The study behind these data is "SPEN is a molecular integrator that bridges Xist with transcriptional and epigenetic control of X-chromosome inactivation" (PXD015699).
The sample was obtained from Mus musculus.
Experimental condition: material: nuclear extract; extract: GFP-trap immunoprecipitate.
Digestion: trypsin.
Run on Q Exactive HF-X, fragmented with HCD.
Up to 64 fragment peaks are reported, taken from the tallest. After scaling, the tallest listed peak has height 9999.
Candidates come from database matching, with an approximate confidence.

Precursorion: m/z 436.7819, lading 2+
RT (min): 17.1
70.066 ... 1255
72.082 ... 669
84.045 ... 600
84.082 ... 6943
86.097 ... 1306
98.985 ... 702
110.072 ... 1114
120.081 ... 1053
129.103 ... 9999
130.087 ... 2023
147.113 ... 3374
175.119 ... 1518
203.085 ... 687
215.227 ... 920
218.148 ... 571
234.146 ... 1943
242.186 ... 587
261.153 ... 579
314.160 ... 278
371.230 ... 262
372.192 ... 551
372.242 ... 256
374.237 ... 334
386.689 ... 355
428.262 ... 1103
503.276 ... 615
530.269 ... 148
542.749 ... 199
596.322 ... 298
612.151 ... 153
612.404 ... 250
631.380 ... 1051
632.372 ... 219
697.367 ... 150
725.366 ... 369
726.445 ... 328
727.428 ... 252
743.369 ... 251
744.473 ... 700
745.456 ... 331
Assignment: KLKEINK
Probability: 75%
Other candidates: KIKELNK (prob. 25%)
Observed mass: 871.549 Da
Peaks accounted for (first sequence): 84.045 = Imm-E-H2O, 84.082 = Imm-K-NH3, 86.097 = Imm-L/I, 129.103 = y1-H2O, 130.087 = y1-NH3, 147.113 = y1, 242.186 = b2, 261.153 = y2, 374.237 = y3, 428.262 = p-NH3++, 503.276 = y4, 612.404 = b5, 631.380 = y5, 726.445 = b6, 727.428 = y6-NH3, 744.473 = y6